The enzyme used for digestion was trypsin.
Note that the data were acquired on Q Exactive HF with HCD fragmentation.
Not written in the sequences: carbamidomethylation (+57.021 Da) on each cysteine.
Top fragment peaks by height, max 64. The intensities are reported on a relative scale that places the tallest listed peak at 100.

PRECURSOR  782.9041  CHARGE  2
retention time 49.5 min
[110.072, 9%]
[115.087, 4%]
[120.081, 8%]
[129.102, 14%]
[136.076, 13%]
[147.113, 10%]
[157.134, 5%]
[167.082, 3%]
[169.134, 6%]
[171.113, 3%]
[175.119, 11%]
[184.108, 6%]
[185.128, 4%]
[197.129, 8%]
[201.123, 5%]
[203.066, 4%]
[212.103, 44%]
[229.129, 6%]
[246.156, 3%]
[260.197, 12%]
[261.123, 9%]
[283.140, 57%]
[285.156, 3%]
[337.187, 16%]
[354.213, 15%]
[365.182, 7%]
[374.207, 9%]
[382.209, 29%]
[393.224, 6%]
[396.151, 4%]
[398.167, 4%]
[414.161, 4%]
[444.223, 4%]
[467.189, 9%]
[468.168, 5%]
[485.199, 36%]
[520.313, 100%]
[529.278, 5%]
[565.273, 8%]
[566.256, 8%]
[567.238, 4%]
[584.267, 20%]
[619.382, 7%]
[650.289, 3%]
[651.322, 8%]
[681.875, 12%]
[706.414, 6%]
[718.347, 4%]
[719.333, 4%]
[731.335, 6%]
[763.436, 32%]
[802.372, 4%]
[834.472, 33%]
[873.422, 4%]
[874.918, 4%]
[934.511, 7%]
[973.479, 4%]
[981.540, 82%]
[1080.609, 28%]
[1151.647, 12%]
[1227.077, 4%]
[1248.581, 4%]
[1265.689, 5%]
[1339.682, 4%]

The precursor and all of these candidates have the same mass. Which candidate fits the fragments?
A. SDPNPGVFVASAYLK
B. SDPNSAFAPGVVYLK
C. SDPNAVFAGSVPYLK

C, SDPNAVFAGSVPYLK.

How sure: 99%
Fragment annotation:
imm. F: 120.081
y1-18: 129.102
imm. Y: 136.076
y1: 147.113
int. VP-28: 169.134
int. AV: 171.113
int. PN-28: 184.108
int. VP: 197.129
b2: 203.066
int. PN: 212.103
y2: 260.197
int. PY: 261.123
int. PNA: 283.140
int. NAV: 285.156
int. PYL: 374.207
int. PNAV: 382.209
b4-18: 396.151
int. DPNA: 398.167
b4: 414.161
b5-18: 467.189
b5-17: 468.168
b5: 485.199
y4: 520.313
int. PNAVF: 529.278
b6-18: 566.256
b6-17: 567.238
b6: 584.267
y5: 619.382
y13^2: 681.875
y6: 706.414
b7: 731.335
y7: 763.436
b8: 802.372
y8: 834.472
y9: 981.540
y10: 1080.609
y11: 1151.647
y12: 1265.689